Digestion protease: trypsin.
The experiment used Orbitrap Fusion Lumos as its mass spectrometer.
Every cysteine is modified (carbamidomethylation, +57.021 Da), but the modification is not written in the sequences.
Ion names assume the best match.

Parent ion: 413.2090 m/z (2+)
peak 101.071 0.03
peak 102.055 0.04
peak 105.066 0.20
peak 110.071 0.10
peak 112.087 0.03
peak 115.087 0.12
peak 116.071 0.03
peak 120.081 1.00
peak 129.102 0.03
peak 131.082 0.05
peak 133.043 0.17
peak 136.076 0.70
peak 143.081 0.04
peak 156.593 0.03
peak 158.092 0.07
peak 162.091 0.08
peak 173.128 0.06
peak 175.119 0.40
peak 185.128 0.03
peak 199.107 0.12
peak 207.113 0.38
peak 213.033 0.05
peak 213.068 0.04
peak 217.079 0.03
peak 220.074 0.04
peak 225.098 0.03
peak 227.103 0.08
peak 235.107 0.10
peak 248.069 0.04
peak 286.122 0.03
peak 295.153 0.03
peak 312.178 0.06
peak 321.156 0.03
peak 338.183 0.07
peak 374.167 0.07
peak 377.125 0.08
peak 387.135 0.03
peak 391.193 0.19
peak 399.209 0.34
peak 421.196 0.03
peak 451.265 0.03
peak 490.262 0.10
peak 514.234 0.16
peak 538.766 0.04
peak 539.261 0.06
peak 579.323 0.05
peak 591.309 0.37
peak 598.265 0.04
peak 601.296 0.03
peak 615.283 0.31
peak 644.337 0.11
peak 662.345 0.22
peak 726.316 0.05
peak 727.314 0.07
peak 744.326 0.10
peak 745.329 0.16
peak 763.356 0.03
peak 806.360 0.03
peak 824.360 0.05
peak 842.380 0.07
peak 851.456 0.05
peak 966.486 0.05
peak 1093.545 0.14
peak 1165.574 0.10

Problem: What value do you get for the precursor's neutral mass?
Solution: Mass (neutral) 824.403 Da, computed as (m/z − 1.00728) × 2.

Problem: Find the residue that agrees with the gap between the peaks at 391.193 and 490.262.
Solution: The distance between the peaks is 99.069, which fits the residue mass of valine (V), 99.068.

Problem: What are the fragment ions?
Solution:
- y1 +R, 175.119
- y3 +SE, 391.193
- y4 +V, 490.262
- y5 +T, 591.309
- y6 +A, 662.345
- b2 +YA, 235.107
- y1-NH3, 158.092
- y3-NH3, 374.167
- y6-H2O, 644.337
- a2, 207.113
- imm E, 102.055
- imm R-NH3, 112.087
- imm Y, 136.076

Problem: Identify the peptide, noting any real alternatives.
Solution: YATVSER
Certainty: 99%
Probably mixed in: FSCPETDSHR/3 at m/z 412.51, with y2 312.178, y3 399.209, y4 514.234, y5 615.283, y6 744.326